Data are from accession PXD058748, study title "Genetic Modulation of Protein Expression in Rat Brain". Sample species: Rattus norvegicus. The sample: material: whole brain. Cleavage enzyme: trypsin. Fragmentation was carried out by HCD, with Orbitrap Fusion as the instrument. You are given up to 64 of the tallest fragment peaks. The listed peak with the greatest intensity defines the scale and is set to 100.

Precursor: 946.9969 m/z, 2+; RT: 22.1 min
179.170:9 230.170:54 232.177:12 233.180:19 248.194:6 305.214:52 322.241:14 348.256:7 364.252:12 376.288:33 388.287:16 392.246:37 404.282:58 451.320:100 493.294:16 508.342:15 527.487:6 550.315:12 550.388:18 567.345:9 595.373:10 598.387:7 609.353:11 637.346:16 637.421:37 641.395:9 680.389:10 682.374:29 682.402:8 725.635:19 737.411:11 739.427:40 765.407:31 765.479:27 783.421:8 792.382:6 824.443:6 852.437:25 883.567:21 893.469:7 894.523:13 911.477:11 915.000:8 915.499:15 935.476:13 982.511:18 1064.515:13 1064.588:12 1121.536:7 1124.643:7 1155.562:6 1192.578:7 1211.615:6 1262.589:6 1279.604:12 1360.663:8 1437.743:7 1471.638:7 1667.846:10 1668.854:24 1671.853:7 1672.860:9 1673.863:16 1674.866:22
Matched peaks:
tag ion: 305.21
a1: 364.25
b1: 392.25
y1: 451.32
b2: 493.29
b3: 550.32
y2: 550.39
a4: 609.35
b4: 637.35
y3: 637.42
a5: 737.41
b5: 765.41
y5: 765.48
a6: 824.44
b6: 852.44
y6: 894.52
precursor-64(2+): 915.00
precursor-64(2+)+i: 915.50
b7-64: 935.48
b8-64: 1064.52
y8-64: 1064.59
b9-64: 1121.54
b10-64: 1192.58
b11-64: 1279.60
y12-64: 1437.74
Best match: (+304.21)-STGSQSM(+15.99)EGASVK(+304.21)
Conf.: 99%
Mods: a TMTpro tag on the N-terminus, oxidation on M7 and a TMTpro tag on K13
Molecular formula: C65[13C]14H135N17[15N]4O29S
Mass error: -0.7 ppm
Intensity explained: 47%
Bond coverage: 11 of 12
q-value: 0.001
Measured neutral mass: 1891.979 Da